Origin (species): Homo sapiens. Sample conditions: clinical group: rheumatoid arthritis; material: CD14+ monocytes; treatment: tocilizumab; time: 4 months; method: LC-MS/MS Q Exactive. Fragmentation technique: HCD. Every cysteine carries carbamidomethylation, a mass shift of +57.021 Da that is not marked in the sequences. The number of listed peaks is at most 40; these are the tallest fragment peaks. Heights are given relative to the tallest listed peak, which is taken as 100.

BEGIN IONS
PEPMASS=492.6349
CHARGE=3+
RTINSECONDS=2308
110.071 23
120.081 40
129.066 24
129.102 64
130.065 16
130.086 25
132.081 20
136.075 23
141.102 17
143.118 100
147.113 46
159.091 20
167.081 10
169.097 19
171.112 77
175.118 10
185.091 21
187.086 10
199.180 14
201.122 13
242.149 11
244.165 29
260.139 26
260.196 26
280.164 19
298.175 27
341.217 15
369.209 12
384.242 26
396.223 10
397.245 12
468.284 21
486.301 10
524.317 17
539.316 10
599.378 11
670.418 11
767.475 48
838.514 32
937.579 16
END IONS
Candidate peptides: {"AVAPSLVAPALNKPK": "secure, 99%"}
Chemical formula: C68H118N18O18; Calculated monoisotopic mass: 1474.8871 Da; Matched intensity: 71%; Cleavages seen: 10 of 14; Taxon: Homo sapiens; Neutral mass: 1474.883 Da
Fragment assignments: {"y1-H2O": 129.102, "y1-NH3": 130.086, "internal-AP-CO": 141.102, "a2": 143.118, "y1": 147.113, "internal-PS-H2O": 167.081, "internal-AP": 169.097, "b2": 171.112, "internal-PS": 185.091, "internal-SL": 201.122, "b3": 242.149, "y2": 244.165, "internal-PSL-H2O": 280.164, "internal-PSL": 298.175, "internal-APSL": 369.209, "y7(2+)": 384.242, "internal-PALN": 396.223, "internal-PSLV": 397.245, "y4": 486.301, "internal-PALNK": 524.317, "b6": 539.316, "y5": 599.378, "y6": 670.418, "y7": 767.475, "y8": 838.514, "y9": 937.579}